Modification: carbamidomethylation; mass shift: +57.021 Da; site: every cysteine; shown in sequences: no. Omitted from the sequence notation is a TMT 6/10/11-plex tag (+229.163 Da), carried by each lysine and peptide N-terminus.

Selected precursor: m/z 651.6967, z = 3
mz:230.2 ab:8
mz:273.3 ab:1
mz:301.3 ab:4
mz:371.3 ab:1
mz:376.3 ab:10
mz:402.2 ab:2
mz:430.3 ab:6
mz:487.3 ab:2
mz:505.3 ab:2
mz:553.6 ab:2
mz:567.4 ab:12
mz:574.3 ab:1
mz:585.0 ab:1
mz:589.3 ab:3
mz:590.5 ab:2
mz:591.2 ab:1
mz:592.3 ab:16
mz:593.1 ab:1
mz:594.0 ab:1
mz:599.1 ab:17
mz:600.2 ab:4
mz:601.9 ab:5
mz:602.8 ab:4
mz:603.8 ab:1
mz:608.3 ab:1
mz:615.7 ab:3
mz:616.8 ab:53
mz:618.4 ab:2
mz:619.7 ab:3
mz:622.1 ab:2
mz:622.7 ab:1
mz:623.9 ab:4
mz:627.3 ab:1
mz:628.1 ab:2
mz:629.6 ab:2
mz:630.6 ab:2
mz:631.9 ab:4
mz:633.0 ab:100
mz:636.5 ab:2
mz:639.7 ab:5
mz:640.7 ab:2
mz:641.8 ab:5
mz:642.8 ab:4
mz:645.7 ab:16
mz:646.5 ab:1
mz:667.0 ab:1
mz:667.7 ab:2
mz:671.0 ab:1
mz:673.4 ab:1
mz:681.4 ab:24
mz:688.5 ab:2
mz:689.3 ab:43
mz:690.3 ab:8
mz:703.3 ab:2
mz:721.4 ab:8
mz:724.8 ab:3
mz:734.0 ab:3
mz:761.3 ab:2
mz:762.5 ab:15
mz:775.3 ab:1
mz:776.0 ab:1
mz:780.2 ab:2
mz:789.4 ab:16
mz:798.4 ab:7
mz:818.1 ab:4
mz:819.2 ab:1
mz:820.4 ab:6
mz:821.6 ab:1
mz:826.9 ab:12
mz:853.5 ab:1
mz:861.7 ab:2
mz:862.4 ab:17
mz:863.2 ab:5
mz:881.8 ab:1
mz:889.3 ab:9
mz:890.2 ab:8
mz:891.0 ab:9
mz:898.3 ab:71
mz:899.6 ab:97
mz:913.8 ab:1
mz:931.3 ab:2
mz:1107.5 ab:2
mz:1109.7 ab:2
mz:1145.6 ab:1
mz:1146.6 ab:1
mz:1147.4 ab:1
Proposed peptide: AEGSDSKVESEK (high)
Calculated mass: 1952.0671 Da
Bonds covered: 9 of 11
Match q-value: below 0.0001
From protein: HECT domain E3 ubiquitin protein ligase 4 (Hectd4, E9Q2E4)
Position in protein: 3449-3460
Organism: Mus musculus
Precursor neutral mass: 1952.068 Da
Order taken from the database: S4-D5, S10-E11
Marked peaks:
- y1, 376.3
- y3, 592.3
- y4, 721.4
- y5, 820.4
- y6++, 589.3
- y7++, 633.0
- y9++, 734.0
- y10++, 762.5
- y11++, 826.9
- b1, 301.3
- b2, 430.3
- b5, 689.3
- b7++, 567.4
- b8++, 616.8
- b11++, 789.4
- y7-H2O++, 623.9
- y11-H2O++, 818.1
- b9++ or y8-H2O++, 681.4
- precursor-H2O+++, 645.7
- y3 13C, 593.1
- y5 13C, 821.6

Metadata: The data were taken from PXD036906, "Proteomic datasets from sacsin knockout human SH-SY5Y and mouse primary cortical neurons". The sample comes from Mus musculus. The digesting enzyme was trypsin. Fragmentation mode: CID. Low-resolution MS/MS; allow 0.5 m/z on fragment masses.